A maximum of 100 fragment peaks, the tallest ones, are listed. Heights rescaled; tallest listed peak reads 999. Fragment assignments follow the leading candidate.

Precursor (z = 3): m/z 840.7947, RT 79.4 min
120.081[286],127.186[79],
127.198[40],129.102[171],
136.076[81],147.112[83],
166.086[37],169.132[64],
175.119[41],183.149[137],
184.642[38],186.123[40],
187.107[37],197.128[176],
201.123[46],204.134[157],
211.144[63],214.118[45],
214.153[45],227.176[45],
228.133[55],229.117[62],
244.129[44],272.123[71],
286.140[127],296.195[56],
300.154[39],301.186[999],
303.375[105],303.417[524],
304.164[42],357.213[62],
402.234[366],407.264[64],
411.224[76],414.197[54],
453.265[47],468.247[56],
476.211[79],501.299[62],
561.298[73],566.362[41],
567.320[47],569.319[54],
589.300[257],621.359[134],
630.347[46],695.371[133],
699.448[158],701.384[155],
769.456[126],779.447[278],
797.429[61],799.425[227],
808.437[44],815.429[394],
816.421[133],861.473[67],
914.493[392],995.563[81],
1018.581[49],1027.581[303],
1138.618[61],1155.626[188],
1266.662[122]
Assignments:
- y3, 301.186
- y8, 815.429
- y9, 914.493
- y4, 402.234
- y10, 1027.581
- immonium F, 120.081
- b6, 589.300
- b8, 799.425
- y11, 1155.626
- int(PV), 197.128
- y1-H2O, 129.102
- y2, 204.134
- y7, 701.384
- int(PL-CO), 183.149
- int(PLPVVD), 621.359
- b3, 286.140
- b13, 1266.662
- y1, 147.112
- b10, 995.563
- int(PVVD), 411.224
- a6, 561.298
- int(GDV), 272.123
- y17^2, 861.473
- int(PLPV), 407.264
- int(PV-CO), 169.132
- int(PL), 211.144
- int(EV), 229.117
- y5, 501.299
- y11-NH3, 1138.618
- y8-H2O, 797.429
- int(PVV), 296.195
- int(PVVDG), 468.247
- int(VQ), 228.133
- y11-H2O^2, 569.319
- int(VNAE), 414.197
- int(VT), 201.123
- y6, 630.347
- int(VN), 214.118
- int(VGF), 304.164
- y2-H2O, 186.123
- int(AEV), 300.154
- y2-NH3, 187.107
Sequence: IGDVGFPLPVVDGVQLVNAEVTPGK, probability 99%
Mods: none
Calculated mass: 2519.3635 Da
Precursor mass error: -0.5 ppm
Explained intensity: 73%
Bonds covered: 16 of 24

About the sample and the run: Proteolytic enzyme: trypsin. The fragmentation method was HCD.